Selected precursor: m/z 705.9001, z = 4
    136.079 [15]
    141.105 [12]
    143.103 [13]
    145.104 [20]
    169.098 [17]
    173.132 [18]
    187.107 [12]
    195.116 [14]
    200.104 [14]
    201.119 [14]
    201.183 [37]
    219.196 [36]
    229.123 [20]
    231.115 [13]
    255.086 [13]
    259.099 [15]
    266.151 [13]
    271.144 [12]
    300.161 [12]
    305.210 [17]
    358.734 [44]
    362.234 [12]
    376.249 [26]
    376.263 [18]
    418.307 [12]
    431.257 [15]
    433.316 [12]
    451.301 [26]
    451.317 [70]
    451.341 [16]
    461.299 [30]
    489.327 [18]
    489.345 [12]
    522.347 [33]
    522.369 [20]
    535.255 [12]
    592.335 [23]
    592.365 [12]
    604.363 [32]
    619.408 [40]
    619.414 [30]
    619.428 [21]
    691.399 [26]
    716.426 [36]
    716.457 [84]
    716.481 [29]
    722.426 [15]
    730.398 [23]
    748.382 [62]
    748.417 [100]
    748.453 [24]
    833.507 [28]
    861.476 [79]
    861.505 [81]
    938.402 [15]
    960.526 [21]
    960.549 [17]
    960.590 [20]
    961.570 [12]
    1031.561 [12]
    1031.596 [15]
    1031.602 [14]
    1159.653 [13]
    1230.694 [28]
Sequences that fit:
1) [iTRAQ8plex]-ALDSGIVAQAALDVFTVEPPAK[iTRAQ8plex] (0.99)
Mods: an iTRAQ 8-plex tag on the N-terminus and an iTRAQ 8-plex tag on K22
Theoretical neutral mass: 2819.5894 Da
Share of listed intensity explained: 44%
Cleavages seen: 14 of 21
Protein match: D-3-phosphoglycerate dehydrogenase (Ahy_B09g099960, A0A444XV99)
Position in protein: 299-320
Protein's organism: Arachis hypogaea
Measured neutral mass: 2819.571 Da
Ions assigned:
748.42  b5
716.46  y4
861.51  b6
451.32  y1
358.73  y4++
619.41  y3
522.35  y2
604.36  b3
1230.69  b10
833.51  a6
376.25  b1
691.40  b4
730.40  b5-H2O
489.33  b2
305.21  whole tag
960.55  b7
1031.60  b8
1159.65  b9
266.15  internal PPA

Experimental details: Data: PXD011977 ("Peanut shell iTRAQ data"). The sample under study is from Arachis hypogaea. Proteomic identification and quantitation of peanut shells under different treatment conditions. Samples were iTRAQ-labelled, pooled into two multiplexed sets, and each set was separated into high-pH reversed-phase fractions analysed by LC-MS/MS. Protein cleavage by trypsin. What were the spectra measured on? TripleTOF 5600.